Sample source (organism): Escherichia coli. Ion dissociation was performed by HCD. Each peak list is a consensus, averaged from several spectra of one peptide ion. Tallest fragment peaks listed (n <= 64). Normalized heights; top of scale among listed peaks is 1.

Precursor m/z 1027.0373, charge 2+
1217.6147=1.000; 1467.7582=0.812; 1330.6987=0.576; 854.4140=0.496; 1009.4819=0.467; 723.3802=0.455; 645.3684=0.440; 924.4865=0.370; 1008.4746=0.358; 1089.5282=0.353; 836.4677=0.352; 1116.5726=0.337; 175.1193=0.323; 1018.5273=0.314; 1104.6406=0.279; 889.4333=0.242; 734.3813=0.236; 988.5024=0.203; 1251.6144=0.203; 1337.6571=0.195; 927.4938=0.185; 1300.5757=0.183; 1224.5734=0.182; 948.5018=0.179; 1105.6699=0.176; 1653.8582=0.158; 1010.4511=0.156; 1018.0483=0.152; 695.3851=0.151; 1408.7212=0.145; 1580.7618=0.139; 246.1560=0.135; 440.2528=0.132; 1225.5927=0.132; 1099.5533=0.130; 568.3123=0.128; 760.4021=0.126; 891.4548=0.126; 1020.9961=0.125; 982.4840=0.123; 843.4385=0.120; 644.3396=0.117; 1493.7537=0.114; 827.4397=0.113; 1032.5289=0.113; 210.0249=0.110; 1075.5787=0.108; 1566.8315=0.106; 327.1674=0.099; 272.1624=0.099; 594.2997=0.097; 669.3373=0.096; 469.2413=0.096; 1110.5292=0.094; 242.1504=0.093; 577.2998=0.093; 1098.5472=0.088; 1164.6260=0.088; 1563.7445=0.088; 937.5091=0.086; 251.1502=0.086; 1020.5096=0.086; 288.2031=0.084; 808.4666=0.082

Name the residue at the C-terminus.
Arginine, written R.

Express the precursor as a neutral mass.
2052.060 Da = 2 × (m/z − 1.00728).

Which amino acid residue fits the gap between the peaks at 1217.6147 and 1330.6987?
Measured gap 113.0840 versus residue mass 113.0841: a match to leucine or isoleucine (L/I).

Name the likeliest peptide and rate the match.
SAIQSVHITQVEDAANTLR
Certainty: 99%

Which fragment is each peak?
[(175.1193, "y1"), (242.1504, "internal IQ"), (251.1502, "internal HI"), (272.1624, "b3"), (288.2031, "y2"), (568.3123, "b6-H2O"), (645.3684, "y6"), (695.3851, "a7"), (723.3802, "b7"), (734.3813, "y13^2"), (760.4021, "y7"), (808.4666, "a8"), (827.4397, "y15^2"), (836.4677, "b8"), (889.4333, "y8"), (891.4548, "y16^2"), (937.5091, "b9"), (988.5024, "y9"), (1018.0483, "precursor-H2O^2"), (1018.5273, "precursor-NH3^2"), (1098.5472, "y10-H2O"), (1099.5533, "y10-NH3"), (1116.5726, "y10"), (1164.6260, "b11"), (1217.6147, "y11"), (1330.6987, "y12"), (1408.7212, "b13"), (1467.7582, "y13"), (1566.8315, "y14"), (1653.8582, "y15")]

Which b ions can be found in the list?
b3, b7, b8, b9, b11 and b13.

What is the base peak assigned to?
Identity of m/z 1217.6147: y11 - the last 11 residues (TQVEDAANTLR), charge 1+.

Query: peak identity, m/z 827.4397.
The ion y15^2 gives the peak at m/z 827.4397; it corresponds to the last 15 residues (SVHITQVEDAANTLR), charge 2+.